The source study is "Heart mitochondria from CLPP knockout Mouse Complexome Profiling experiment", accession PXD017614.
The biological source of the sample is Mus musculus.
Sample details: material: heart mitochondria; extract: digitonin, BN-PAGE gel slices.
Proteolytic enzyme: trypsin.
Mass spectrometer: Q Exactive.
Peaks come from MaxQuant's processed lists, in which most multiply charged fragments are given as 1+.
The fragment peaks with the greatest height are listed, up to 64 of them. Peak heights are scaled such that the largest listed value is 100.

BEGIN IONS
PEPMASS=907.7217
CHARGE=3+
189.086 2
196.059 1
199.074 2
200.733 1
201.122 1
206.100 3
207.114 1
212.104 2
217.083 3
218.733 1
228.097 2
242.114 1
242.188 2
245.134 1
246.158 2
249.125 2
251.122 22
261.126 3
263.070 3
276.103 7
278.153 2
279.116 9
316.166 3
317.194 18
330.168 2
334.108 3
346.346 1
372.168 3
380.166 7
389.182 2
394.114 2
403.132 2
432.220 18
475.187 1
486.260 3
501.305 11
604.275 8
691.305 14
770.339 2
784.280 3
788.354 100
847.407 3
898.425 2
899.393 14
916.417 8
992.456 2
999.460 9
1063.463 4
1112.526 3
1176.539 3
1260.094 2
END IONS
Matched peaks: 246.158 (y2) | 317.194 (y3) | 432.220 (y4) | 604.275 (y6) | 691.305 (y7) | 788.354 (y8) | 916.417 (y9) | 1063.463 (y10) | 1176.539 (y11) | 279.116 (b2) | 380.166 (b3) | 770.339 (y8-H2O) | 899.393 (y9-NH3) | 999.460 (y10-CH4SO) | 847.407 (b8-H2O) | 251.122 (a2) | 189.086 (int TS) | 199.074 (int SE-H2O) | 217.083 (int SE) | 242.114 (int PSG) | 245.134 (int LM) | 249.125 (int FT) | 261.126 (int LM(ox)) | 263.070 (int DM(ox)) | 276.103 (int M(ox)Q) | 330.168 (int SEL) | 334.108 (int DM(ox)A) | 394.114 (int MDM(ox)) | 475.187 (int DLMD)
Likeliest peptide: MFTSGIDLMDM(ox)ASELM(ox)QPSGDDAAR (confidence 50%); else MFTSGIDLM(ox)DMASELM(ox)QPSGDDAAR (confidence 40%)
Protein: Delta(3,5)-Delta(2,4)-dienoyl-CoA isomerase, mitochondrial (Ech1, O35459)
Protein's organism: Mus musculus